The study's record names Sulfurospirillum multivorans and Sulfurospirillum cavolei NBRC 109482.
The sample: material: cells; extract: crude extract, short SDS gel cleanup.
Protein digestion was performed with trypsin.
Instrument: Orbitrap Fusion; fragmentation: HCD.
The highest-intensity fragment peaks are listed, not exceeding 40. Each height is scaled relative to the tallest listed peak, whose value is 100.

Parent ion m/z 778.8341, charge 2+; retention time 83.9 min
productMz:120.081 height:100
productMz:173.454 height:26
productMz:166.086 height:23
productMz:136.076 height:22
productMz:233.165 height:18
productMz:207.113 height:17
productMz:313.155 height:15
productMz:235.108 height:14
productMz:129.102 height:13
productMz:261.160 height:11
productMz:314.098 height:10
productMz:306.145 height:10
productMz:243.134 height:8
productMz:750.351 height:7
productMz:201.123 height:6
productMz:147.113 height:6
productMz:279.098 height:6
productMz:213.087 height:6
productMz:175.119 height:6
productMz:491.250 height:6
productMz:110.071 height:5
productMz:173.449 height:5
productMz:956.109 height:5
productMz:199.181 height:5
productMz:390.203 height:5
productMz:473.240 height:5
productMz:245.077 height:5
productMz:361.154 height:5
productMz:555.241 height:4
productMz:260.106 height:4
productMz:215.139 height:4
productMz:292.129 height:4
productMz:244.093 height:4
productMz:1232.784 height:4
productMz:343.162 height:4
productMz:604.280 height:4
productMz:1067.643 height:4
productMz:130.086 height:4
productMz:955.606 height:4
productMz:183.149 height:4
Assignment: FIETMQYDESFF (prob. 0.99)
Monoisotopic mass: 1555.6541 Da; Protein match: Signal peptidase I (lepB, A0AA86AMT3); Location: 264-275; Order taken from the database: F1-I2, M5-Q6, Y7-S10
Peaks accounted for: 120.081 (imm(F)), 136.076 (imm(Y)), 166.086 (y1), 207.113 (internal SF-CO), 215.139 (internal IE-CO), 233.165 (a2), 235.108 (internal SF), 243.134 (internal IE), 245.077 (internal DE), 260.106 (internal MQ), 261.160 (b2), 279.098 (internal YD), 292.129 (internal QY), 313.155 (y2), 361.154 (internal TMQ), 390.203 (b3), 473.240 (b4-H2O), 491.250 (b4), 604.280 (b5-H2O), 750.351 (b6)